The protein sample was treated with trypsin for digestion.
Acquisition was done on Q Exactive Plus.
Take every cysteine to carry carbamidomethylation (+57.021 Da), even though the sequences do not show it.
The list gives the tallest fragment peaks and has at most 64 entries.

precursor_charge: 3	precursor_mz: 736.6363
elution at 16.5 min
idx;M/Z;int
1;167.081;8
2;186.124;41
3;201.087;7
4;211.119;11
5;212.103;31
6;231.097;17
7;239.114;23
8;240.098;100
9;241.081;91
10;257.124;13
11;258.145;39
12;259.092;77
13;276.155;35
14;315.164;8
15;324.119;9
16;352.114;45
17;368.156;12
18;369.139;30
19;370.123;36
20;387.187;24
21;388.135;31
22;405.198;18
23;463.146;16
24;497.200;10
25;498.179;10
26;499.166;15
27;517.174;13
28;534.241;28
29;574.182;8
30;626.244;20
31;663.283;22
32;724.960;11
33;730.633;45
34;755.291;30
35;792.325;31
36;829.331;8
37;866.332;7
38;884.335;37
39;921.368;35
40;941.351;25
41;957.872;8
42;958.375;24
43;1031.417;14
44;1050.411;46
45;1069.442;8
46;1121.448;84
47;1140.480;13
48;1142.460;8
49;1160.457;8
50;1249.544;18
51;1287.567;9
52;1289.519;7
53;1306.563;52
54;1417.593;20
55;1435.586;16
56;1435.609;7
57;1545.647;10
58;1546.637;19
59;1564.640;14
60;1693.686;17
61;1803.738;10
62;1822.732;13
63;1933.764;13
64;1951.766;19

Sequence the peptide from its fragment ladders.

The neutral mass of the precursor (m/z 736.6363, 3+) is 2206.887 Da.

y series, read from the C-terminus, beginning at water plus a proton (19.018):
y2 276.155: +257.137 = possibly E + K, or R + T
y3 405.198: +129.043 = E
y4 534.241: +129.043 = E
y5 663.283: +129.042 = E
y6 792.325: +129.042 = E
y7 921.368: +129.043 = E
y8 1050.411: +129.043 = E
y9 1121.448: +71.037 = A
y10 1249.544: +128.096 = K
y11 1306.563: +57.019 = G
y12 1435.609: +129.046 = E
y13 1564.640: +129.031 = E
y14 1693.686: +129.046 = E
y15 1822.732: +129.046 = E
y16 1951.766: +129.034 = E
Remaining mass between the last y ion and MH+: 256.13 = possibly Q + Q

These singly charged ions give only part of the sequence: [256.13 Da]EEEEEGKAEEEEEE[257.137 Da].

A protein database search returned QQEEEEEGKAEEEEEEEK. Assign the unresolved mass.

The gap of 256.13 is QQ, calculated 256.117.
The gap of 257.137 is EK, calculated 257.138.
The peptide's calculated mass is 2206.887 Da.

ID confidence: confident, 99%
Labelled peaks: {"internal-GK": 186.124, "internal-AE": 201.087, "internal-EE-CO": 231.097, "b2-H2O": 239.114, "b2-NH3": 240.098, "internal-EE-H2O": 241.081, "b2": 257.124, "y2-H2O": 258.145, "internal-EE": 259.092, "y2": 276.155, "internal-EGK": 315.164, "b3-H2O": 368.156, "b3-NH3": 369.139, "internal-EEE-H2O": 370.123, "y3-H2O": 387.187, "internal-EEE": 388.135, "y3": 405.198, "b4-H2O": 497.200, "b4-NH3": 498.179, "internal-EEEE": 517.174, "y4": 534.241, "b5-H2O": 626.244, "y5": 663.283, "precursor-H2O^3": 730.633, "b6-H2O": 755.291, "y6": 792.325, "y7": 921.368, "b8-H2O": 941.351, "b16-H2O^2": 957.872, "y8": 1050.411, "b9-H2O": 1069.442, "y9": 1121.448, "b10-H2O": 1140.480, "y10": 1249.544, "y11": 1306.563, "y12-H2O": 1417.593, "y12": 1435.609, "y13-H2O": 1546.637, "y13": 1564.640, "y14": 1693.686, "y15": 1822.732, "y16-H2O": 1933.764, "y16": 1951.766}